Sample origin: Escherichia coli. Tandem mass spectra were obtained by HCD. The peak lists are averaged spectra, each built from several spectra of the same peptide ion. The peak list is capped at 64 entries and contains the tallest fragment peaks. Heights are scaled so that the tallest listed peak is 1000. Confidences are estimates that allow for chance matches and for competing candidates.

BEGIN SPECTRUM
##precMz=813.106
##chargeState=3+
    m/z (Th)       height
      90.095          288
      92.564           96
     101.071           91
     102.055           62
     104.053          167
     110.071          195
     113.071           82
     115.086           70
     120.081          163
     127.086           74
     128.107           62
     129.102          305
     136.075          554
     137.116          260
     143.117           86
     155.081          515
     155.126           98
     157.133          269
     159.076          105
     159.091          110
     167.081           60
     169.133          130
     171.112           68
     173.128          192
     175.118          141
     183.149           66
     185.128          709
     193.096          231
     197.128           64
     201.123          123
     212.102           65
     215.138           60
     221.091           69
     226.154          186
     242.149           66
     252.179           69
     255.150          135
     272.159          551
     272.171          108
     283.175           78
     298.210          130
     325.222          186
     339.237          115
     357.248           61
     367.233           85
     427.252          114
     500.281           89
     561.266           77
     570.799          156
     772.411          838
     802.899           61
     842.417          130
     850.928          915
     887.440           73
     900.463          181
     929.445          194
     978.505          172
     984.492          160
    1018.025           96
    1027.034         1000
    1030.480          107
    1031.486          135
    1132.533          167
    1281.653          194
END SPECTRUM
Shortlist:
1) LASLPGVVPGKYDRPN[Deamidated]GCLLNPR (prob. 98%)
Calculated mass: 2436.2947 Da
Explained intensity: 61%
Bonds covered: 12 of 22
Organism: Escherichia coli
Identified fragments: int(PG-CO) (127.09), imm Y (136.08), int(PG) (155.08), a2 (157.13), int(AS) (159.08), int(VP-CO) (169.13), int(SL-CO) (173.13), y1 (175.12), b2 (185.13), int(VP) (197.13), int(SL) (201.12), int(NP) (212.10), b3 (272.16), y2 (272.17), int(PGK) (283.18), b4-H2O (367.23), int(PGKYD) (561.27), y10++ (570.80), y7 (772.41), y15-NH3++ (842.42), y15++ (850.93), y8 (887.44), y16++ (900.46), y18++ (978.51), y9 (984.49), y19++ (1027.03)